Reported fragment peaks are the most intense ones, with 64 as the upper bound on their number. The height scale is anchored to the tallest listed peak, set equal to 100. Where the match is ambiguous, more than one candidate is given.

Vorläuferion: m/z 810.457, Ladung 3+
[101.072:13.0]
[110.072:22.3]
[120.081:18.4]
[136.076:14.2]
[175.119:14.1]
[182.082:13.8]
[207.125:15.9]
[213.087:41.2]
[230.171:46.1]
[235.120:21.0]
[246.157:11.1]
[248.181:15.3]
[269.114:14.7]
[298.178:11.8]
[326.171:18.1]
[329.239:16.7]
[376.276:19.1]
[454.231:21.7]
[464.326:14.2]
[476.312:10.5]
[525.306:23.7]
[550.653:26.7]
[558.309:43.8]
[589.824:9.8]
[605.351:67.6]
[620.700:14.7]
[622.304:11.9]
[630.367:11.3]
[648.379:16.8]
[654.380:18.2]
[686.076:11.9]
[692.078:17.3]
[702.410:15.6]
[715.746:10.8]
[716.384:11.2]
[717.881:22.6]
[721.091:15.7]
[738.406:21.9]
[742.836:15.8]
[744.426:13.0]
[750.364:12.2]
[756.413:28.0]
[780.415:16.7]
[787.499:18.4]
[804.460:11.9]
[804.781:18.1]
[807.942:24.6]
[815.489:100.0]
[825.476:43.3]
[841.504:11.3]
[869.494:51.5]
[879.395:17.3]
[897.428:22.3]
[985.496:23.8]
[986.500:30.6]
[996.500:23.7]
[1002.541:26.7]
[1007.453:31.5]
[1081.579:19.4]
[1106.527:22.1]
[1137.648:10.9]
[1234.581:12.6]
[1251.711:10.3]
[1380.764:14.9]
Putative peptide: (tmt)-VFEPLPHENK(tmt)PLTLSSY
Match confidence: 99%
Modifications: a TMT 6/10/11-plex tag on the N-terminus and a TMT 6/10/11-plex tag on K10; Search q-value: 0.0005; Protein: Cystatin-B (Cstb, P01041); Protein positions: 69-85; Measured neutral mass: 2428.349 Da; Stretches of unproven order: P6-H7, N9-K10, P11-S15
Peak assignments: H immonium = 110.072 | F immonium = 120.081 | Y immonium = 136.076 | y1 = 182.082 | cleaved tag = 230.171 | y2 = 269.114 | b1 = 329.239 | b2 = 476.312 | b7²⁺ = 525.306 | b8²⁺ = 589.824 | b3 = 605.351 | b4 = 702.410 | y7 = 780.415 | a5 = 787.499 | precursor-H2O³⁺ = 804.460 | precursor-NH3³⁺ = 804.781 | y12²⁺ = 807.942 | b5 = 815.489 | b10²⁺ = 825.476 | y9 = 1251.711 | y10 = 1380.764

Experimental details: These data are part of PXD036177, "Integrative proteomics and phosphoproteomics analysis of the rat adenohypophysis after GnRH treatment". Sampled organism(s): Rattus norvegicus. Conditions of this sample: material: adenohypophysis; multiplexed conditions: negative control and GnRH (gonadorelin) treated. Enzymatic digestion was performed using trypsin. The mass spectrometer used was Q Exactive HF, with HCD as the fragmentation method.